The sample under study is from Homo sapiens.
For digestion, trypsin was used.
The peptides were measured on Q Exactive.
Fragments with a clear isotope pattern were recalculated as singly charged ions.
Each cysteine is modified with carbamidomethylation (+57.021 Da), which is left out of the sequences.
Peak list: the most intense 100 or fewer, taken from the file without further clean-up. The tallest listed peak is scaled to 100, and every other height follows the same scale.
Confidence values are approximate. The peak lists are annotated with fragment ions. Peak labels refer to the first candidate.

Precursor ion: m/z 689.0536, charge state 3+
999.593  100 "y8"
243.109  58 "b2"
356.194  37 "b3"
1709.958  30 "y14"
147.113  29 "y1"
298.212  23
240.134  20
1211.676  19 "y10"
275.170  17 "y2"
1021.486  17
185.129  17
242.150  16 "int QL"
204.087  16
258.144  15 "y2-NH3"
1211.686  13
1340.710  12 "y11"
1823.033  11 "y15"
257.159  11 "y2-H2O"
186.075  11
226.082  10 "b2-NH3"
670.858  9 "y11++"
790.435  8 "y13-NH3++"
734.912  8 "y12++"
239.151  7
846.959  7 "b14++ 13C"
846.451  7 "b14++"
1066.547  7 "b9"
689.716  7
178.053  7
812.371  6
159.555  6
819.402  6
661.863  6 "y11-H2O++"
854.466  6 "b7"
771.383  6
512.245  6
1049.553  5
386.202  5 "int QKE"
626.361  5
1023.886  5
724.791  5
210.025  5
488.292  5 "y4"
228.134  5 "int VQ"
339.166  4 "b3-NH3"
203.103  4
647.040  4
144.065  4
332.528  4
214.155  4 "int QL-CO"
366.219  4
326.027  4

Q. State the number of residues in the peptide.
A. The peptide has 17 residues.

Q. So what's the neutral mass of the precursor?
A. 2064.139 Da, from (m/z − 1.00728) × 3.

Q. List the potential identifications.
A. NQLLQKEPDLRLENVQK (99%)

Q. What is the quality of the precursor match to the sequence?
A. The m/z calculates to 689.0515, so the error is +3.0 ppm.

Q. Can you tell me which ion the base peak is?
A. The ion y8 gives the peak at m/z 999.593; it corresponds to the last 8 residues (LRLENVQK), charge 1+.

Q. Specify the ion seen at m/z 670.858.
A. m/z 670.858 is y11++: the last 11 residues (EPDLRLENVQK), charge 2+.